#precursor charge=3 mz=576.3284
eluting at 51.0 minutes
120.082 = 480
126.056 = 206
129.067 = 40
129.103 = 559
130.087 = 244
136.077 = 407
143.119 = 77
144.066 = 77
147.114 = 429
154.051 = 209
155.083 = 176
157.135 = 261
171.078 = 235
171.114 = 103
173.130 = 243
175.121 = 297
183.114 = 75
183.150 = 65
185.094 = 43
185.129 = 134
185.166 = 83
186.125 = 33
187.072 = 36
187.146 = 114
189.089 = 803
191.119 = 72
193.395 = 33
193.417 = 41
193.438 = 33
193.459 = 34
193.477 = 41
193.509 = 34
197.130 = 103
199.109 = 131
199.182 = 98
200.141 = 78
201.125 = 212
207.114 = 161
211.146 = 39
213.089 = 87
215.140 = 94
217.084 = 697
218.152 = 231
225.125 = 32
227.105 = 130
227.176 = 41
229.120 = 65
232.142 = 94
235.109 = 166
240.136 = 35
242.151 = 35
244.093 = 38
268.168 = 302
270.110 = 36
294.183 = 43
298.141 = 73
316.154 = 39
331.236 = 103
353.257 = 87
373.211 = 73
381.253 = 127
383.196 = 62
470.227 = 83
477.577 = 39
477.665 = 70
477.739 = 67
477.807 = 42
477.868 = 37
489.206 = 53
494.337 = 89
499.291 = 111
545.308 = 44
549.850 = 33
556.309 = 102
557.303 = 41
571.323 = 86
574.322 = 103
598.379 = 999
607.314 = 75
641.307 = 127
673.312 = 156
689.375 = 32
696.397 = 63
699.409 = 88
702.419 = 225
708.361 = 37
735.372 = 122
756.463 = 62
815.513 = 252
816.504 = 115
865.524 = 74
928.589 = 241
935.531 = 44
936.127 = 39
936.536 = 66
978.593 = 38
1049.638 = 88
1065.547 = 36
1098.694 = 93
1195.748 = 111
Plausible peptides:
1. SELSDPGLLLKQDLAK 99%
Calculated mass: 1725.9513 Da
Intensity explained: 45%
Cleavages seen: 10 of 15
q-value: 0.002
Protein: Protein SLX4IP (SLX4IP, Q5VYV7)
Location: 337-352
Neutral mass: 1725.963 Da
What each peak is:
147.114 → y1
218.152 → y2
331.236 → y3
574.322 → y5
702.419 → y6
928.589 → y8
1098.694 → y10
549.850 → y10 2+
1195.748 → y11
598.379 → y11 2+
699.409 → y13 2+
217.084 → b2
129.103 → y1-H2O
130.087 → y1-NH3
200.141 → y2-H2O
201.125 → y2-NH3
556.309 → y5-H2O
189.089 → a2
268.168 → int PGL
270.110 → int DPG
298.141 → int LSD-H2O
316.154 → int LSD
381.253 → int PGLL
383.196 → int DPGL
494.337 → int PGLLL

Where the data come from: The specimen is from Homo sapiens. Sample details: strain: HEK293T; material: cells; genotype: stable expression of C-terminal SFB-tagged SLX4IP; treatment: untreated; extract: tandem affinity purification (streptavidin and S-protein beads). Protease used: trypsin. Fragmentation was carried out by HCD, with Q Exactive as the instrument.